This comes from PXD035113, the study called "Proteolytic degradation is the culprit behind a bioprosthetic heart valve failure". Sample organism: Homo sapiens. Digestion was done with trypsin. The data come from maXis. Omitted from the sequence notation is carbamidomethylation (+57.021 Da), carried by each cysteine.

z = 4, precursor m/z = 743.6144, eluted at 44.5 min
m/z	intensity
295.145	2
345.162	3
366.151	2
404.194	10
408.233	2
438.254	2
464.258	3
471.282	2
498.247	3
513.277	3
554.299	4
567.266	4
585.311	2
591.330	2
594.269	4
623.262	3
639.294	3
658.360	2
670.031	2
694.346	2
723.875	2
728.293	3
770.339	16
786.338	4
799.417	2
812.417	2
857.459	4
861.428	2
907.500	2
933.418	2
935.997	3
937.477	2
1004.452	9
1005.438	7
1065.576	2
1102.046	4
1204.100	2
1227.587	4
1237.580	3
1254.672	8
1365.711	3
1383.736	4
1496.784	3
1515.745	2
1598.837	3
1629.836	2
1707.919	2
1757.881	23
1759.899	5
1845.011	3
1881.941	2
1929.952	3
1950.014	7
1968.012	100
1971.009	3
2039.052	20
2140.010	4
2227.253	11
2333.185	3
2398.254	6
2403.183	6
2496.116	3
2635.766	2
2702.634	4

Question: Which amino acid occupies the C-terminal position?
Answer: The residue is lysine (K).

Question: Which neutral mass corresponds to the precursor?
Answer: The m/z less the proton mass (1.00728), all multiplied by 4, is 2970.428 Da.

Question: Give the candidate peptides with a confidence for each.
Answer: FFLCAMYAPICTLEFLHDPIKPCK
Confidence: 99%

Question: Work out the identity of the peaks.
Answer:
295.15	b2+
345.16	int. LCA
366.15	int. AMY
404.19	y3+
408.23	b3+
554.30	y9++
585.31	int. PICTL
639.29	b5+
770.34	b6+
799.42	y13++
857.46	y7+
933.42	b7+
936.00	y15++
1004.45	b8+
1254.67	y10+
1365.71	y11-H2O+
1383.74	y11+
1496.78	y12+
1757.88	y14+
1950.01	y16-H2O+
1968.01	y16+
2039.05	y17+
2333.19	y19+